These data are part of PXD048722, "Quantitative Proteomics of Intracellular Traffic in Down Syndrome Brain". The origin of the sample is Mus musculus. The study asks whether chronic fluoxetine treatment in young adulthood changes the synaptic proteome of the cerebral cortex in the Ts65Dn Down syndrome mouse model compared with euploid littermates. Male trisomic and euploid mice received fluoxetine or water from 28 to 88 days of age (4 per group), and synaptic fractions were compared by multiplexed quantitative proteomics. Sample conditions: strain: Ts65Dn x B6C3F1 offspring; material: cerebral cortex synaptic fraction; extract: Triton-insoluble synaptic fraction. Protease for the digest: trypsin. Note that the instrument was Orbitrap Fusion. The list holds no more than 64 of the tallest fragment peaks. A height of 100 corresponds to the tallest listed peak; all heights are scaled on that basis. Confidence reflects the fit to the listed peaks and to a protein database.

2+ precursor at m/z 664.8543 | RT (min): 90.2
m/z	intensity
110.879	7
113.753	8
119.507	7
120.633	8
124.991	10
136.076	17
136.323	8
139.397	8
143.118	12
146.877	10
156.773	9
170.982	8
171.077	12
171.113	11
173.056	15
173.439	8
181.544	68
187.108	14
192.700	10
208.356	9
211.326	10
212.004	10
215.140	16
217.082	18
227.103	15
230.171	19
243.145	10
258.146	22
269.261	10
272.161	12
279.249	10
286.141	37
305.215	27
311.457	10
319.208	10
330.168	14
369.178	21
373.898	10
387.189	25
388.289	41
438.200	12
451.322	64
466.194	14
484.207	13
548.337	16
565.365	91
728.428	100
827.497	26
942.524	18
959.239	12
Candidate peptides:
  DGLTDVYNK[TMTpro] 99%
Modified residues: a TMTpro tag on K9
Molecular formula: C52[13C]7H94N12[15N]2O20
Monoisotopic mass: 1327.6944 Da
Error: -0.3 ppm
Explained intensity: 59%
Bond coverage: 7 of 8
Residues whose order the peaks leave open: D1-G2
Labelled peaks: immonium Y (136.08), internal GL-CO (143.12), internal GL (171.11), b2 (173.06), internal LT (215.14), internal TD (217.08), a3 (258.15), internal GLT (272.16), b3 (286.14), tag ion (305.22), internal LTD (330.17), b4-H2O (369.18), b4 (387.19), y1 (451.32), b5-H2O (484.21), y2-NH3 (548.34), y2 (565.37), y3 (728.43), y4 (827.50), y5 (942.52)